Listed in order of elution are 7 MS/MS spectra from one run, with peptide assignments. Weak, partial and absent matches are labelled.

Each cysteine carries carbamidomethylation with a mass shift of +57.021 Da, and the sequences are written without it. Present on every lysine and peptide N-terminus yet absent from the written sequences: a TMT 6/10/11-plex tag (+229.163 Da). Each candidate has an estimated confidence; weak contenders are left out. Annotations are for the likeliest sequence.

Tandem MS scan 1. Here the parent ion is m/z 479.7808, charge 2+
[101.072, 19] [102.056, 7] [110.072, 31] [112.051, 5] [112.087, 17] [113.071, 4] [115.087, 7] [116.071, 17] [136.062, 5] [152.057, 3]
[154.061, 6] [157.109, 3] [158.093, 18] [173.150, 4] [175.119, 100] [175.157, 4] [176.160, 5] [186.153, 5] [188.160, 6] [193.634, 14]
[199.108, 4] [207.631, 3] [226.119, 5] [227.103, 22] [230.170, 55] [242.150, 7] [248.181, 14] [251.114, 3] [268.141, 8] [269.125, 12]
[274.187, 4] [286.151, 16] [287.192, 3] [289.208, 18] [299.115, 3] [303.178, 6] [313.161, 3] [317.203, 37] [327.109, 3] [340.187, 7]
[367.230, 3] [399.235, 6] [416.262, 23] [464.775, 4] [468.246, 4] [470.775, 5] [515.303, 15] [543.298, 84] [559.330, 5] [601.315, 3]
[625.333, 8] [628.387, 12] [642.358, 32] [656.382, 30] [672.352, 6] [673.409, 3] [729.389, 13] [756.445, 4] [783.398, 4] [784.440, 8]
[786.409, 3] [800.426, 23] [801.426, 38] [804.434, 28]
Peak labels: no ion series assigned
Candidate peptides: no peptide assigned
Observed mass: 957.547 Da

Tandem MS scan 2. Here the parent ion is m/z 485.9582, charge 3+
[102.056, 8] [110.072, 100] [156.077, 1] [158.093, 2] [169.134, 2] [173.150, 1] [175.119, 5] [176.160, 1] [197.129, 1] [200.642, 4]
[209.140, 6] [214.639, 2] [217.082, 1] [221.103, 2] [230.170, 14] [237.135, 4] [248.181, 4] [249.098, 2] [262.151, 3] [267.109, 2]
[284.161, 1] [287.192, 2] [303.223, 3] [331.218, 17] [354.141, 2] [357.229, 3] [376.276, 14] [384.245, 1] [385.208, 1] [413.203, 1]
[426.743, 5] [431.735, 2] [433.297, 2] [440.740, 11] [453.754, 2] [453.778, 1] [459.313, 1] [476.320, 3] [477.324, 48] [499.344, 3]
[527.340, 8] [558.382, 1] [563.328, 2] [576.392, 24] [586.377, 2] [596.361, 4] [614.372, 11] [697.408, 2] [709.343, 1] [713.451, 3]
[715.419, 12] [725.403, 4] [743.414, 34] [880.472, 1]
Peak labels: no ion series assigned
Candidate peptides: no peptide assigned
Observed mass: 1454.853 Da

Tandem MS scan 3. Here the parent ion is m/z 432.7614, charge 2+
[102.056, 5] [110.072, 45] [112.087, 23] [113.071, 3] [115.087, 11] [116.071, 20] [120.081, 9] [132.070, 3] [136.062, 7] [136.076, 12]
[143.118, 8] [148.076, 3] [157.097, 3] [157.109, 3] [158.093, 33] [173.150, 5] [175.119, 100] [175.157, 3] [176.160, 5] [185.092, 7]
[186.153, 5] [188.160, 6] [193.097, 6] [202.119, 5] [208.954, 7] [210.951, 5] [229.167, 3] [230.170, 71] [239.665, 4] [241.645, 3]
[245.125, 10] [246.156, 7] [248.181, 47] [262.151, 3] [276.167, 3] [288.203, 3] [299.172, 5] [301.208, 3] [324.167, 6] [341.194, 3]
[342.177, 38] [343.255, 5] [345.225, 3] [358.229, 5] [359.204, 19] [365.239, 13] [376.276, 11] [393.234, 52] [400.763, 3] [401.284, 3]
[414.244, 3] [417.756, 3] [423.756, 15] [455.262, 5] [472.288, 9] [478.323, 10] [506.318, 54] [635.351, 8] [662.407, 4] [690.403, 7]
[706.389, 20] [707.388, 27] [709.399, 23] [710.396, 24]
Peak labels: no ion series assigned
Candidate peptides: no peptide assigned
Observed mass: 863.508 Da

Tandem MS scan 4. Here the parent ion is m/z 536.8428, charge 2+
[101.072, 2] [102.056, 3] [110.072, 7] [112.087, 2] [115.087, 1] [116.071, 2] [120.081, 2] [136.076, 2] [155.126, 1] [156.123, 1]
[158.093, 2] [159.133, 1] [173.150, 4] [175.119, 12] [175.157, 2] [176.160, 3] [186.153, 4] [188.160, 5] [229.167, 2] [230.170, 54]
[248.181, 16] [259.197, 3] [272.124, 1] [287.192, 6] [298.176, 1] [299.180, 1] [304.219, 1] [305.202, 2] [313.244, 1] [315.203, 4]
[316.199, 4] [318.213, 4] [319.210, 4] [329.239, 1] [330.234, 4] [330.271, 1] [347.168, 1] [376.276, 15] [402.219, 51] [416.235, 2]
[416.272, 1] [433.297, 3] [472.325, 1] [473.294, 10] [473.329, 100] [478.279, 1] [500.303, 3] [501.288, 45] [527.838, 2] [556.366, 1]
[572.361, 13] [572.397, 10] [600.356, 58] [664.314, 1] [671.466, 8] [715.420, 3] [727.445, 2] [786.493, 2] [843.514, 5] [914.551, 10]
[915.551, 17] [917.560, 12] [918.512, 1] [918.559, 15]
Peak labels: no ion series assigned
Candidate peptides: no peptide assigned
Observed mass: 1071.671 Da

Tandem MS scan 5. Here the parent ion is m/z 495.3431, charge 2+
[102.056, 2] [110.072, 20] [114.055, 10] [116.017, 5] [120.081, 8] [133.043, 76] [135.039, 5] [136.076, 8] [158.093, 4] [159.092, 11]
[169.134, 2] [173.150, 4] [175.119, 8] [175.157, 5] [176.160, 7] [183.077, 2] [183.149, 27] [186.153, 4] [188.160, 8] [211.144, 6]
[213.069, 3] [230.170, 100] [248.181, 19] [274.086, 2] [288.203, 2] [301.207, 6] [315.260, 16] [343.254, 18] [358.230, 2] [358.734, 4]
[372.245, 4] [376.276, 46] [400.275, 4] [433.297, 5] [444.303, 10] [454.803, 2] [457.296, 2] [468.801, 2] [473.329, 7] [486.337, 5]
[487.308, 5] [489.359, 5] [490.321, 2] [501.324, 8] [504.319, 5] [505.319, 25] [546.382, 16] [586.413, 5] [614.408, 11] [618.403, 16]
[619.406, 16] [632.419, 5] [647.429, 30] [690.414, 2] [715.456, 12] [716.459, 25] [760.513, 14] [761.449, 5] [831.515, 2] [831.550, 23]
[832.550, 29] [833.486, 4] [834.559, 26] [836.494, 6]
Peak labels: no ion series assigned
Candidate peptides: unknown
Observed mass: 988.672 Da

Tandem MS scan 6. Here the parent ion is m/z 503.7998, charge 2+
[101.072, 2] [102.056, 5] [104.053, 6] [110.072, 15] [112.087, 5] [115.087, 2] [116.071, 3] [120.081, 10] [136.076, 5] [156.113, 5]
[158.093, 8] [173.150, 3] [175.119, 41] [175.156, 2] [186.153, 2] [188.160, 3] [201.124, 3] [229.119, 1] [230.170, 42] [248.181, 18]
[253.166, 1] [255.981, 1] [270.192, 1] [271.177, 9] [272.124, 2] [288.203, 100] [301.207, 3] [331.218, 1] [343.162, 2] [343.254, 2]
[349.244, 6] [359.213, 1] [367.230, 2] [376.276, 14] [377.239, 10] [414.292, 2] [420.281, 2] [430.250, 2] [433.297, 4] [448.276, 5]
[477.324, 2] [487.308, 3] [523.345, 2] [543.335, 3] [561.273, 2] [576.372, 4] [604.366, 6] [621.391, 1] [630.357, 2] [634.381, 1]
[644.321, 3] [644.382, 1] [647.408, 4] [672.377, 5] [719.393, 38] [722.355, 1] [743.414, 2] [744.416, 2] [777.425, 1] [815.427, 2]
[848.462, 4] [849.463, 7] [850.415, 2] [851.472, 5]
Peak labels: 175.119 y1+ +R, 288.203 y2+ +I, 630.357 y6+, 377.239 b1+ +F, 448.276 b2+ +A, 604.366 b4+ +GV, 719.393 b5+ +D, 158.093 y1-NH3+, 270.192 y2-H2O+, 271.177 y2-NH3+, 349.244 a1+, 420.281 a2+, 576.372 a4+, 201.124 internal DI-CO, 229.119 internal DI, 272.124 internal GVD, 343.162 internal AGVD, 112.087 imm(R-NH3), 120.081 imm(F), 230.170 whole tag
Candidate peptides:
* FAGVDIR 0.50
Observed mass: 1005.585 Da

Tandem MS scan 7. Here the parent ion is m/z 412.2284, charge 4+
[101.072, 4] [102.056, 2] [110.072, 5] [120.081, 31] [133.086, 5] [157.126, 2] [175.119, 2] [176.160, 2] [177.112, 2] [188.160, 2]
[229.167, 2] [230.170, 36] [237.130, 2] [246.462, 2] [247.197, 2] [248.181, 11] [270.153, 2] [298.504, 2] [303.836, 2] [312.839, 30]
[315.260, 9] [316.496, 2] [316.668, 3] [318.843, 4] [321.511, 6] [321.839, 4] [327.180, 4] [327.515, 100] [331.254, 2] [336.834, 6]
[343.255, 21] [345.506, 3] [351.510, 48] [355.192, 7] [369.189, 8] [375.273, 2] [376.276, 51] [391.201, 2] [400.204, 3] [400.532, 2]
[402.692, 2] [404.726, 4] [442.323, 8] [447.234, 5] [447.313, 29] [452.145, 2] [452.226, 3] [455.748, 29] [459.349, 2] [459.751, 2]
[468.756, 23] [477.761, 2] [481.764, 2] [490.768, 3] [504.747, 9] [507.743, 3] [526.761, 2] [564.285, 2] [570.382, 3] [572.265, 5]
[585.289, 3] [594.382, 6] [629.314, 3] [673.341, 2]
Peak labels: no ion series assigned
Candidate peptides: no confident match
Observed mass: 1644.884 Da

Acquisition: The sample under study is from Homo sapiens. Enzymatic digestion was performed using trypsin. The method of fragmentation was HCD.